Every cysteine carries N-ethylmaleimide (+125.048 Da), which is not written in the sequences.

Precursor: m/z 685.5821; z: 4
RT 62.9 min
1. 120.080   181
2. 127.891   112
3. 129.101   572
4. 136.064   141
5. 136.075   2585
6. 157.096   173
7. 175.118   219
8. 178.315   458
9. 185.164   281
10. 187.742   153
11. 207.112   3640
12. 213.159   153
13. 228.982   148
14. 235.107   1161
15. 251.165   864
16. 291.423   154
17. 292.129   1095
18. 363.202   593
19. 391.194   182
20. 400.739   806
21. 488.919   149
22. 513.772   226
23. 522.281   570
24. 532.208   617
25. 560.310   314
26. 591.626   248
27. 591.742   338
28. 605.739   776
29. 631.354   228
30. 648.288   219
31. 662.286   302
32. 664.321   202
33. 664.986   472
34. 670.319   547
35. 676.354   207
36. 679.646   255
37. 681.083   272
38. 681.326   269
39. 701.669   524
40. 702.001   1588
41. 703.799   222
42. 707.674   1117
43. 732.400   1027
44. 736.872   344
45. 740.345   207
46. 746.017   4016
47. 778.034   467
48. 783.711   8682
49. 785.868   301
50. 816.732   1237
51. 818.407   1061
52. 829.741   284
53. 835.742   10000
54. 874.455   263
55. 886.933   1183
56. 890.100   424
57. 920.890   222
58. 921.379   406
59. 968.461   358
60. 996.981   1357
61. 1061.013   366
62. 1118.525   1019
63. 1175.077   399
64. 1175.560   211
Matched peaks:
175.118	y1 +R
251.165	y4^2+ +LGR
400.739	y7^2+ +AID
522.281	y9^2+ +QD
736.872	y13^2+
818.407	y14^2+ +Y
886.933	y15^2+ +H
591.626	y15^3+
968.461	y16^2+ +Y
996.981	y17^2+ +G
664.986	y17^3+
1061.013	y18^2+ +Q
707.674	y18^3+
1118.525	y19^2+ +D
746.017	y19^3+
1175.077	y20^2+ +L
783.711	y20^3+
816.732	y21^3+ +V
835.742	y22^3+ +G
890.100	y23^3+ +Y
235.107	b2 +AY
292.129	b3 +G
391.194	b4 +V
513.772	y9-NH3^2+
207.112	a2
363.202	a4
681.083	p-H2O^4+
681.326	p-NH3^4+
129.101	int. GV-CO
157.096	int. GV
185.164	int. VL-CO
213.159	int. VL
136.075	immonium Y
Peptide matches:
1) AYGVLDQGYHYNLSDQDAIDLGRR	almost certain
Modifications: none | Elemental formula: C119H179N35O40 | Mass error: -2.0 ppm | Backbone bonds with an ion: 15 of 23 | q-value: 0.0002 | Precursor neutral mass: 2738.299 Da | Order not shown by the fragments: N12-D15, Q16-D17, A18-D20, L21-R23

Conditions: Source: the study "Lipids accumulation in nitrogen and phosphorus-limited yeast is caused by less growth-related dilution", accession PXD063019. Species in the dataset: Yarrowia lipolytica and Rhodotorula toruloides. Sample conditions: strain: IFO0880; material: cells; method: label-free data-dependent acquisition, Orbitrap Fusion Lumos. The sample was digested using trypsin. Dissociation method: HCD.